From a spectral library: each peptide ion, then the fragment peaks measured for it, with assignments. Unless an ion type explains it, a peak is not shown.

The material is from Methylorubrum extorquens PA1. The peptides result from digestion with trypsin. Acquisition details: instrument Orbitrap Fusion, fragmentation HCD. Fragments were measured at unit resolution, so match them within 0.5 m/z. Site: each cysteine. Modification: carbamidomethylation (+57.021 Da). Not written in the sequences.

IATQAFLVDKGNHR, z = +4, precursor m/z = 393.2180
120.16 100 imm. F
175.18 33 y1
185.20 88 b2
268.22 8 b3-H2O
306.24 34 y5++
363.72 39 y6++
396.28 8 b4-H2O
404.45 18 y7-H2O++
413.39 56 y7++
469.68 23 y8++
483.29 54 y4
484.34 17 y4 isotope
579.22 19 y10++
611.41 35 y5
726.45 23 y6
727.42 14 y6 isotope
825.53 13 y7
Match confidence: 0.99

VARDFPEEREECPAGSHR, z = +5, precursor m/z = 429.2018
120.14 39 imm. F
175.13 36 y1
399.20 17 y3
442.19 29 b4
456.14 100 y4
457.18 27 y4 isotope
527.31 32 y5
528.33 10 y5 isotope
589.46 19 b5
615.39 8 b10++
624.43 29 y6
625.47 14 y6 isotope
680.06 29 b11++
Match confidence: 0.99

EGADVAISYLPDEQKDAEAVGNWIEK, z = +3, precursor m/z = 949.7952
187.06 13 b2
355.09 21 b4-H2O
454.10 46 b5-H2O or b9++
638.25 9 b7-H2O
656.40 27 b7
888.40 14 b9-H2O
915.36 61 y16++
944.07 31 p-H2O+++
971.81 46 y17++
1045.57 16 y9
1053.29 34 y18++
1096.90 100 y19++
1153.56 72 y20++
1189.01 84 y21++
1230.17 12 b23++
Match confidence: 0.99